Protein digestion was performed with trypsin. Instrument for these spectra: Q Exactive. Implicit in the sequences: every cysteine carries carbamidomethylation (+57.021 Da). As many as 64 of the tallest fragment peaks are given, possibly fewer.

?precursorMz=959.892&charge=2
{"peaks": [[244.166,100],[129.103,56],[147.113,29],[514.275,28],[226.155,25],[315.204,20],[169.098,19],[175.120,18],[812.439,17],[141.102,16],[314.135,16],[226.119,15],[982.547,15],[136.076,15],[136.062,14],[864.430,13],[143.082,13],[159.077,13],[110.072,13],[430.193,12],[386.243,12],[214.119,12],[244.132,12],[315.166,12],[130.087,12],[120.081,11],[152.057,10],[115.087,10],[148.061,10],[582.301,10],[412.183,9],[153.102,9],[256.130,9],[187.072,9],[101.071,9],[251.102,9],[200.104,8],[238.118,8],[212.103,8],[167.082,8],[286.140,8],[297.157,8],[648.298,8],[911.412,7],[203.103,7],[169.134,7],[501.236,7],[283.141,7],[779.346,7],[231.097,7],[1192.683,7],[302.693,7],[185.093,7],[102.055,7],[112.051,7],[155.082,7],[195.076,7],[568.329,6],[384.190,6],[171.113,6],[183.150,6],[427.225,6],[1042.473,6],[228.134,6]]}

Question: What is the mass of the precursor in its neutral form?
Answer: With 1.00728 as the proton mass, (m/z − 1.00728) × 2 = 1917.769 Da.

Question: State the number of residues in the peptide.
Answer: It has 17 residues.

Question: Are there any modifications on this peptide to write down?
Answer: Yes, it has phosphorylation on S9.

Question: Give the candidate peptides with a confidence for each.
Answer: KDADAFMES[Phospho]DDEVAAPK (0.99)

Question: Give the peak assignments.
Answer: 102.055 imm(E), 120.081 imm(F), 129.103 y1-H2O, 130.087 y1-NH3, 147.113 y1, 226.119 b2-H2O, 226.155 y2-H2O, 244.132 b2, 244.166 y2, 297.157 b3-H2O, 315.166 b3, 315.204 y3, 386.243 y4, 412.183 b4-H2O, 430.193 b4, 501.236 b5, 648.298 b6, 779.346 b7, 1042.473 y10-H3PO4

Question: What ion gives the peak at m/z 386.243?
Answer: m/z 386.243: y4, the last 4 residues (AAPK), charge 1+.

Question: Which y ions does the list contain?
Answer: y1, y2, y3 and y4.

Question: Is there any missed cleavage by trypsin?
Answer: Missed after K1; count 1.

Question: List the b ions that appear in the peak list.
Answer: b2, b3, b4, b5, b6 and b7.